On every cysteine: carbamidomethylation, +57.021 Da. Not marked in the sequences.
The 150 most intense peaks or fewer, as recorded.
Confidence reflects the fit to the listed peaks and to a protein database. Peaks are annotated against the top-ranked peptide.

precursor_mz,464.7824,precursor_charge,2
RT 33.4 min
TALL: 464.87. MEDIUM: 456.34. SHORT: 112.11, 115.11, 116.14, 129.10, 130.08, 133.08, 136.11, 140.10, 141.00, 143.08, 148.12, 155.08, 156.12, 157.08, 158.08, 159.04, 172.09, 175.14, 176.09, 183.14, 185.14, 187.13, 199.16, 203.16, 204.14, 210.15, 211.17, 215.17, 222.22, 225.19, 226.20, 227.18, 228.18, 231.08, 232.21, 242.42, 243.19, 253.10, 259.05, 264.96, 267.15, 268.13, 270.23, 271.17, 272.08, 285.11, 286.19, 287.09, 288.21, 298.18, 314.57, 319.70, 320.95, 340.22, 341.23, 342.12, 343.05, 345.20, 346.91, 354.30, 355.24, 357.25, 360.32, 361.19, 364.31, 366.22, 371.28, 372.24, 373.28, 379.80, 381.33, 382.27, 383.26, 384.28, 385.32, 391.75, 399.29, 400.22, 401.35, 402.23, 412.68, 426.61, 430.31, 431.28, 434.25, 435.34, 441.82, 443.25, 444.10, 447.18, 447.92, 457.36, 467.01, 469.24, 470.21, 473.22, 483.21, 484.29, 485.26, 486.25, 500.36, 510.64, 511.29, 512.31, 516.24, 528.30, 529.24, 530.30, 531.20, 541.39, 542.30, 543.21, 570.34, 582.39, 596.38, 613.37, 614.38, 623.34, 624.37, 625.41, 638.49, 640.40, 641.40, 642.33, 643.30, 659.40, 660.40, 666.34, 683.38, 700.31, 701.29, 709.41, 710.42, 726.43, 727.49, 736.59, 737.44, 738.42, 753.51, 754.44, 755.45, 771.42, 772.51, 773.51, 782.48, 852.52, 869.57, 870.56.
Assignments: 175.14 (y1); 288.21 (y2); 401.35 (y3); 530.30 (y4); 659.40 (y5); 772.51 (y6); 399.29 (b3); 528.30 (b4); 641.40 (b5); 754.44 (b6); 157.08 (y1-H2O); 158.08 (y1-NH3); 271.17 (y2-NH3); 384.28 (y3-NH3); 253.10 (b2-NH3); 382.27 (b3-NH3); 511.29 (b4-NH3); 624.37 (b5-NH3); 737.44 (b6-NH3); 371.28 (a3); 500.36 (a4); 613.37 (a5); 726.43 (a6); 400.22 (b3 isotope); 402.23 (y3 isotope); 512.31 (b4-NH3 isotope); 529.24 (b4 isotope); 531.20 (y4 isotope); 625.41 (b5-NH3 isotope); 642.33 (b5 isotope); 660.40 (y5 isotope); 738.42 (b6-NH3 isotope); 755.45 (b6 isotope); 773.51 (y6 isotope)
Candidates:
#1 RIEELIR: high, 99%
Chemical formula: C40H73N13O12; Theoretical neutral mass: 927.5502 Da; Mass error: +0.1 ppm; Backbone bonds with an ion: 6 of 6; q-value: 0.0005; Observed mass: 927.550 Da; Residues the ladder does not order: none

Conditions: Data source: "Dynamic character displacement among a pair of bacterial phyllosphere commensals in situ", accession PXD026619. The study's record names Rhizobium sp. Leaf68 and Sphingomonas sp. Leaf257. Digestion: trypsin. Spectra were recorded on Orbitrap Fusion using HCD fragmentation. Fragments were measured at unit resolution, so match them within 0.5 m/z.